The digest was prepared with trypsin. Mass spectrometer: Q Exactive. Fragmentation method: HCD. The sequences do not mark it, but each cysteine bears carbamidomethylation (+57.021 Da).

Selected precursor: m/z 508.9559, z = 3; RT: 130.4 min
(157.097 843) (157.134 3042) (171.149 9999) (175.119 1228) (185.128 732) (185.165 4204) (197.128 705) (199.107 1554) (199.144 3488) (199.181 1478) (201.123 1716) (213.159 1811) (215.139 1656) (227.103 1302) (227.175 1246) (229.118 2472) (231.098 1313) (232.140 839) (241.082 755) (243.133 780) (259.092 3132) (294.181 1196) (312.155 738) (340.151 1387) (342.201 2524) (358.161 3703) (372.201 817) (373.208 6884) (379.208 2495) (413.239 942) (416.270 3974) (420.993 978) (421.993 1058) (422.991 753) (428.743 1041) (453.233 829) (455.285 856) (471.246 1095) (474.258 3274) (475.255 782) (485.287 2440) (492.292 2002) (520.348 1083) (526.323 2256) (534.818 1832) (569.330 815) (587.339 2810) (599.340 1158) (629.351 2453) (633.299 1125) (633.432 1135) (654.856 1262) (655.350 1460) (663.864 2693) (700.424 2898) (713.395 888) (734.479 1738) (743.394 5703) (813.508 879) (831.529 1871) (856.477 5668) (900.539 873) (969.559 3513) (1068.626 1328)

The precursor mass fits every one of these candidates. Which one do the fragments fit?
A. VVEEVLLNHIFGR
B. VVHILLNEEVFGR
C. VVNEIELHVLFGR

Candidate A. b and y ions that find a matching peak: 17 for A, 6 for B and 7 for C.

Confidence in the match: 0.99
Ion assignments:
175.12: y1
232.14: y2
379.21: y3
492.29: y4
629.35: y5
743.39: y6
372.20: y6(2+)
856.48: y7
428.74: y7(2+)
969.56: y8
485.29: y8(2+)
1068.63: y9
534.82: y9(2+)
599.34: y10(2+)
663.86: y11(2+)
713.40: y12(2+)
199.14: b2
654.86: y11-H2O(2+)
655.35: y11-NH3(2+)
171.15: a2
185.17: VL-CO internal
199.18: LL-CO internal
201.12: VE-CO internal
213.16: VL internal
227.18: LL internal
229.12: VE internal
231.10: EE-CO internal
241.08: EE-H2O internal
259.09: EE internal
340.15: VEE-H2O internal
342.20: EVL internal
358.16: VEE internal
455.29: EVLL internal
471.25: EEVL internal